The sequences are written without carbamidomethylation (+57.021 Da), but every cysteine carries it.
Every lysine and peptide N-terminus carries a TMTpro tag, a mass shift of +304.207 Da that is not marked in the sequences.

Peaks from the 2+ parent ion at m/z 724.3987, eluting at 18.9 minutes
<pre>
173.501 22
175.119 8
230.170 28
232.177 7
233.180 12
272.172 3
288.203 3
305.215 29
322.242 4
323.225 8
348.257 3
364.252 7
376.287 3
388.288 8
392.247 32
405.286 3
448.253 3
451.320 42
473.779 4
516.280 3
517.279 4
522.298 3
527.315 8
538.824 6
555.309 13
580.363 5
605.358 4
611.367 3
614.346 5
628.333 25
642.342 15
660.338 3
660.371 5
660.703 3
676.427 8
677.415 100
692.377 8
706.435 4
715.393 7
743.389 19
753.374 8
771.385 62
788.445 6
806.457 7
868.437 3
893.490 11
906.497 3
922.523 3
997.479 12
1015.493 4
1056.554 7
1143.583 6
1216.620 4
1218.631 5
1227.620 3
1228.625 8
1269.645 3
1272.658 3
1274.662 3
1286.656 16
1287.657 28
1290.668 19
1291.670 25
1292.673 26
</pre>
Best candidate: SYSEPEK
Assignment confidence: 99%
Also possible: none
PTMs: only the fixed ones
Chemical formula: C52[13C]14H104N10[15N]4O21
Cleavages seen: 6 of 6
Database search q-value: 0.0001
Residues the ladder does not order: none
Peak assignments:
451.32  y(1)
580.36  y(2)
677.42  y(3)
806.46  y(4)
893.49  y(5)
1056.55  y(6)
392.25  b(1)
555.31  b(2)
642.34  b(3)
771.39  b(4)
868.44  b(5)
997.48  b(6)
788.45  y(4)-H2O
753.37  b(4)-H2O
364.25  a(1)
527.32  a(2)
614.35  a(3)
743.39  a(4)
715.39  p-H2O^2+
305.22  tag ion

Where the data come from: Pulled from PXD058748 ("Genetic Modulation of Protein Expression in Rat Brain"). In terms of species, the sample is from Rattus norvegicus. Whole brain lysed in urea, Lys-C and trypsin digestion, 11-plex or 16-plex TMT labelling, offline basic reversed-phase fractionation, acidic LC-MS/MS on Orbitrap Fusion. Conditions of this sample: material: whole brain. Cleavage enzyme: trypsin. Fragment spectra were generated by HCD and measured on Orbitrap Fusion.